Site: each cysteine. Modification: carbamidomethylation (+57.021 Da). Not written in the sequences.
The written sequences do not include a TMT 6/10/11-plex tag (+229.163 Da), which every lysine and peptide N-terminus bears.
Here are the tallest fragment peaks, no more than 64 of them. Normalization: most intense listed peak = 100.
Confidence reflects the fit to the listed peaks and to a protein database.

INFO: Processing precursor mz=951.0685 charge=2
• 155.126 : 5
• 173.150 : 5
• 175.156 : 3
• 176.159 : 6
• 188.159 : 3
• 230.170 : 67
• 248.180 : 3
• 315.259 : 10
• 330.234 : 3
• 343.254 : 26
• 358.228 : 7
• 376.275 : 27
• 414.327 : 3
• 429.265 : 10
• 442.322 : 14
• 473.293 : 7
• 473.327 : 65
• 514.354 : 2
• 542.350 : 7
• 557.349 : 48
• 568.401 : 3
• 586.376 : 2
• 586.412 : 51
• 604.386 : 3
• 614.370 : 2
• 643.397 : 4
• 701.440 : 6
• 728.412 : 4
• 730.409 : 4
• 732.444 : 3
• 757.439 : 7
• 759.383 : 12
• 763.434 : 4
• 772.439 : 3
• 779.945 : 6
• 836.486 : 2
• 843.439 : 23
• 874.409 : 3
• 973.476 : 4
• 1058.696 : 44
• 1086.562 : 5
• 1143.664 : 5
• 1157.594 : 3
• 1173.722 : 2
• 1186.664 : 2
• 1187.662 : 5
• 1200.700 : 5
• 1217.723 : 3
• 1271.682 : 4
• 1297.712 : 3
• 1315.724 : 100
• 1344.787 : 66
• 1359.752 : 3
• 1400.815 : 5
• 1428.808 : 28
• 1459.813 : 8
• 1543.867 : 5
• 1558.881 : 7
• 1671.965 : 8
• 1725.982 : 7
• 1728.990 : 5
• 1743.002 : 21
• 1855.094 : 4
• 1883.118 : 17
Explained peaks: 376.275 -> y1, 473.327 -> y2, 586.412 -> y3, 701.440 -> y4, 1058.696 -> y5, 1173.722 -> y6, 1344.787 -> y8, 1459.813 -> y9, 730.409 -> y9 2+, 1558.881 -> y10, 779.945 -> y10 2+, 343.254 -> b1, 442.322 -> b2, 557.349 -> b3, 614.370 -> b4, 728.412 -> b5, 843.439 -> b6, 1200.700 -> b7, 1315.724 -> b8, 1428.808 -> b9, 763.434 -> b10 2+, 568.401 -> y3-H2O, 1297.712 -> b8-H2O, 315.259 -> a1, 414.327 -> a2, 586.376 -> a4, 1400.815 -> a9, 473.293 -> internal DK, 230.170 -> intact tag
Rank 1: LVDGNDKDLPK (99%)
Chemical formula: C76[13C]12H148N17[15N]3O25; Theoretical neutral mass: 1900.1238 Da; Precursor mass error: -0.7 ppm; Share of listed intensity explained: 77%; Bond coverage: 10 of 10; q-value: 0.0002; Neutral mass: 1900.122 Da

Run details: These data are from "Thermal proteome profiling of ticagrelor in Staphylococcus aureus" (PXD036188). The sample originates from Staphylococcus aureus. Sample details: tmt mix: ticagrelor doses and temperatures (2D thermal proteome profiling). Protease: trypsin. The mass spectrometer used for acquisition was Q Exactive.